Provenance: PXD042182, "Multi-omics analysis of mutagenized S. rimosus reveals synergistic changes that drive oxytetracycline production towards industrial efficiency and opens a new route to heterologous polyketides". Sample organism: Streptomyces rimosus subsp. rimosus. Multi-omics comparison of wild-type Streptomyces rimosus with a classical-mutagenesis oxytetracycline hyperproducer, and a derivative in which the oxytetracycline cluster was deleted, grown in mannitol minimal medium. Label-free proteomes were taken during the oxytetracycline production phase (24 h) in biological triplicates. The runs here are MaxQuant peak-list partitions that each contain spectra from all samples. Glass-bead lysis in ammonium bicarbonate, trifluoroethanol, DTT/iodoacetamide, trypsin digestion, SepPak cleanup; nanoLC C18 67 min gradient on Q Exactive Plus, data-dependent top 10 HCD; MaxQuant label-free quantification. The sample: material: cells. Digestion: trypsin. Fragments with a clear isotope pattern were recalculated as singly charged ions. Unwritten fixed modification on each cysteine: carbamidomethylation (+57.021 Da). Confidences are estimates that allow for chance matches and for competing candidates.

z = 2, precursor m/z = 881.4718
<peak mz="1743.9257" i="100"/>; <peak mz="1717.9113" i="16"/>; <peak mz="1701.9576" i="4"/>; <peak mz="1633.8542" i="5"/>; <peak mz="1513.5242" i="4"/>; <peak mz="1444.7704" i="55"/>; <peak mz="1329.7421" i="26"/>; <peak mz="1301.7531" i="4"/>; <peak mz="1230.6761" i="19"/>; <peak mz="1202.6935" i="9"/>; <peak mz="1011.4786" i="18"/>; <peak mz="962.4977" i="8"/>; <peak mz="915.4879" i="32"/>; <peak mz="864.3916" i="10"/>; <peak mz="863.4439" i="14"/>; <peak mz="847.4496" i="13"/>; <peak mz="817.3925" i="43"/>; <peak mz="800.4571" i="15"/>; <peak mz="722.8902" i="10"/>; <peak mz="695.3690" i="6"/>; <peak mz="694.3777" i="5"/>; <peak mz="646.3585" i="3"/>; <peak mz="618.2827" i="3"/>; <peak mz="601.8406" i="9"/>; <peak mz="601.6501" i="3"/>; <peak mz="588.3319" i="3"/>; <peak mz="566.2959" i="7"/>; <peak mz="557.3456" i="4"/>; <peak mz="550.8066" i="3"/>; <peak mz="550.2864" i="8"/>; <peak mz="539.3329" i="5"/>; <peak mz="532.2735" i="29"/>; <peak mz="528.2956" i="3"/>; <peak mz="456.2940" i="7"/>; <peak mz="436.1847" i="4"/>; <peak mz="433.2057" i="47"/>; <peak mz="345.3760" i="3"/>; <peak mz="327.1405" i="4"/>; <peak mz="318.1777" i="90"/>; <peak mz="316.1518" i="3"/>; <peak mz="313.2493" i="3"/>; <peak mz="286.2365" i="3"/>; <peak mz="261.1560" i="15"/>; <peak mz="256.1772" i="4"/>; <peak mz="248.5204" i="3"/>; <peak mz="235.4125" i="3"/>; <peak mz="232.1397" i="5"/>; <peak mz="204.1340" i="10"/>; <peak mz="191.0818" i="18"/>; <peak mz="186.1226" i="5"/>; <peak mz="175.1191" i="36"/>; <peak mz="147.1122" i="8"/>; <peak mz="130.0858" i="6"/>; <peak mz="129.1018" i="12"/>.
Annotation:
y1+ +K: 147.1122
y2+ +G: 204.1340
y3+ +G: 261.1560
y4+ +G: 318.1777
y5+ +D: 433.2057
y6+ +V: 532.2735
y9+ +TTI: 847.4496
y10+ +D: 962.4977
b2+ +RV: 256.1772
b4+ +TV: 456.2940
b5+ +T: 557.3456
b7+ +KD: 800.4571
b8+ +D: 915.4879
b11+ +TTI: 1230.6761
b12+ +V: 1329.7421
b13+ +D: 1444.7704
b13++: 722.8902
y1-H2O+: 129.1018
y1-NH3+: 130.0858
y2-H2O+: 186.1226
b5-H2O+: 539.3329
b10-H2O++: 550.2864
a12+: 1301.7531
Possible identities:
1) RVTVTKDDTTIVDGGGK (99%)
PTMs: none | Molecular formula: C73H128N22O28 | Calculated mass: 1760.9268 Da | Precursor error: +1.3 ppm | Share of listed intensity explained: 55% | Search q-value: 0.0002 | Protein match: Chaperonin GroEL (groL2, A0ABY3Z609) | Protein's organism: Streptomyces rimosus | Measured neutral mass: 1760.929 Da | Residues whose order the peaks leave open: R1-V2, T3-V4, K6-D7, T9-I11